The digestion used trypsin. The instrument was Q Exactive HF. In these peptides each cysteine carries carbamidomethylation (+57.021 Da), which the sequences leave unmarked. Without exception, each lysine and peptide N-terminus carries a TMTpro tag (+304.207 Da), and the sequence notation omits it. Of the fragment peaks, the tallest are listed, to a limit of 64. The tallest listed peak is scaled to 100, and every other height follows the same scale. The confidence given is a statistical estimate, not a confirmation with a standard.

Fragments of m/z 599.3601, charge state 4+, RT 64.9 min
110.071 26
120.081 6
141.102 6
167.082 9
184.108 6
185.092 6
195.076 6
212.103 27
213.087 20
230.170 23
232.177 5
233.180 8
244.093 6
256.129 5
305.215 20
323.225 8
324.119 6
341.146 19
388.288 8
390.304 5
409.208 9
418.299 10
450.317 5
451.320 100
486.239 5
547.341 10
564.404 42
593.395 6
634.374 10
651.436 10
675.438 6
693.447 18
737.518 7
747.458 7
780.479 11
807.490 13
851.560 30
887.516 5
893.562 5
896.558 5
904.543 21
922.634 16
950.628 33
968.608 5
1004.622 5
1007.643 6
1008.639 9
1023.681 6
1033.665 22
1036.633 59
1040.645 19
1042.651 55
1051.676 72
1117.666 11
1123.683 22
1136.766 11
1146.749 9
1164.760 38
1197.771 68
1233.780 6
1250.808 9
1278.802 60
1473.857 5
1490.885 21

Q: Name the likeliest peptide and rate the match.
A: KNVTLNPDPNEIK [99%]

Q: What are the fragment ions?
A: internal NP-CO = 184.108, internal PD-CO = 185.092, internal NP = 212.103, internal PD = 213.087, internal NE = 244.093, tag ion = 305.215, internal PNE = 341.146, y1 = 451.320, y2 = 564.404, y3-H2O = 675.438, y3 = 693.447, b1 = 737.518, y4 = 807.490, b2 = 851.560, y5-NH3 = 887.516, y5 = 904.543, a3 = 922.634, b3 = 950.628, a4 = 1023.681, b4-H2O = 1033.665, b4 = 1051.676, a5 = 1136.766, b5-H2O = 1146.749, b5 = 1164.760, a6 = 1250.808, b6 = 1278.802, b8-NH3 = 1473.857, b8 = 1490.885

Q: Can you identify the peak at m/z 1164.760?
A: The peak at m/z 1164.760 belongs to b5, i.e. the first 5 residues (KNVTL), charge 1+.

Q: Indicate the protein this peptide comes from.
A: Isopentenyl-diphosphate Delta-isomerase 1 (Idi1, O35760), residues 157 to 169.

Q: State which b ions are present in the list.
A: b1, b2, b3, b4, b5, b6 and b8.